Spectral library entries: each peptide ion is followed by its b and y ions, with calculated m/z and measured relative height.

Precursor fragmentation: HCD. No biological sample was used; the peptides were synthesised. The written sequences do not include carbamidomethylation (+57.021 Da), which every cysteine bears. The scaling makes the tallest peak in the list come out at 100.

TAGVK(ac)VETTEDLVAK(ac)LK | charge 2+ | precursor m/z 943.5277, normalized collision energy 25
147.113 5 y_1+
173.092 6 b_2+
230.114 16 b_3+
260.197 15 y_2+
329.182 26 b_4+
430.302 22 y_3+
499.287 48 b_5+
501.340 36 y_4+
598.356 46 b_6+
600.408 10 y_5+
713.492 11 y_6+
727.398 17 b_7+
779.440 19 y_13++
828.519 13 y_7+
828.975 3 y_14++
857.485 6 y_15++
929.494 2 b_9+
957.562 21 y_8+
1058.609 28 y_9+
1159.657 49 y_10+
1173.563 6 b_11+
1286.647 2 b_12+
1288.699 100 y_11+
1385.716 2 b_13+
1387.768 73 y_12+
1456.753 2 b_14+
1557.873 29 y_13+

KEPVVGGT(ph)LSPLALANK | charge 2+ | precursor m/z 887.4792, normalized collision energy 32
147.113 23 y_1+
258.145 22 b_2+
261.156 49 y_2+
332.193 45 y_3+
445.277 32 y_4+
454.266 27 b_4+
516.314 20 y_5+
553.334 29 b_5+
660.850 8 y_13++
665.344 9 b_13++
667.377 7 b_7+
726.451 60 y_7+
758.910 66 y_15++
813.483 36 y_8+
926.567 33 y_9+
1048.507 20 b_10+
1145.560 100 b_11+
1221.624 40 y_12+
1258.644 23 b_12+
1320.692 28 y_13+
1329.681 14 b_13+
1516.813 9 y_15+

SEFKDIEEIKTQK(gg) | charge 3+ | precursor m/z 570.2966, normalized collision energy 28
195.111 2 y_2++
217.082 100 b_2+
261.156 60 y_1+
304.140 2 b_5++
309.682 2 y_4++
360.682 3 b_6++
364.150 12 b_3+
366.224 13 y_5++
389.214 7 y_2+
425.203 19 b_7++
430.745 4 y_6++
489.724 19 b_8++
490.262 27 y_3+
492.245 6 b_4+
495.267 4 y_7++
607.272 31 b_5+
609.322 2 y_9++
610.314 3 b_10++
618.357 60 y_4+
660.838 14 b_11++
673.370 23 y_10++
720.356 47 b_6+
724.867 51 b_12++
731.441 35 y_5+
746.904 79 y_11++
811.425 5 y_12++
849.399 40 b_7+
860.484 30 y_6+
978.441 59 b_8+
989.526 8 y_7+
1091.526 27 b_9+
1102.610 2 y_8+
1217.637 3 y_9+
1219.620 5 b_10+

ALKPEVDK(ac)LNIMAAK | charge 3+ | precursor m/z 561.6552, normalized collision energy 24
147.113 8 y_1+
185.128 11 b_2+
218.150 12 y_2+
289.187 16 y_3+
380.723 4 y_7++
420.228 30 y_4+
462.263 33 b_8++
465.776 11 y_8++
518.805 4 b_9++
523.289 12 y_9++
533.312 26 y_5+
539.319 5 b_5+
575.827 8 b_10++
632.369 15 b_11++
638.387 13 b_6+
647.354 100 y_6+
685.871 21 y_12++
749.919 58 y_13++
753.414 16 b_7+
760.439 50 y_7+
806.461 8 y_14++
923.520 49 b_8+
930.544 4 y_8+
1036.604 5 b_9+